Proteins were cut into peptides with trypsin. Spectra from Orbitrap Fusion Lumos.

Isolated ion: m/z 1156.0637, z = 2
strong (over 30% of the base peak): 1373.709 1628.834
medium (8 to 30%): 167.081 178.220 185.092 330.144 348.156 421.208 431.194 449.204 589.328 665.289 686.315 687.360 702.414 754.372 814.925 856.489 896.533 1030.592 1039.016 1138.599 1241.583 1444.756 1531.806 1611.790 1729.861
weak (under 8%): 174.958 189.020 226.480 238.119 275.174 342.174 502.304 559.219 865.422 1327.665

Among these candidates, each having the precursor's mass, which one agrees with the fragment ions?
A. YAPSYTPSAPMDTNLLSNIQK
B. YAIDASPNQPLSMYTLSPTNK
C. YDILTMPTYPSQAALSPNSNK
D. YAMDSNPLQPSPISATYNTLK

Answer: A
For the b and y ions, the match counts are 13 for A, 1 for B, 0 for C and 1 for D.

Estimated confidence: 0.99
Interpreted peaks: y15 at 1628.834; y12 at 1373.709; PSYT internal at 449.204; y16 at 1729.861; y9 at 1030.592; PSY-H2O internal at 330.144; PSY internal at 348.156; y5 at 589.328; PS-H2O internal at 167.081; PS internal at 185.092; y15-NH3 at 1611.790; y6 at 702.414; y14 at 1531.806; y19++ at 1039.016; y15++ at 814.925; y13 at 1444.756; b6-H2O at 665.289; y12++ at 687.360; y4 at 502.304; PMDTN internal at 559.219; y2 at 275.174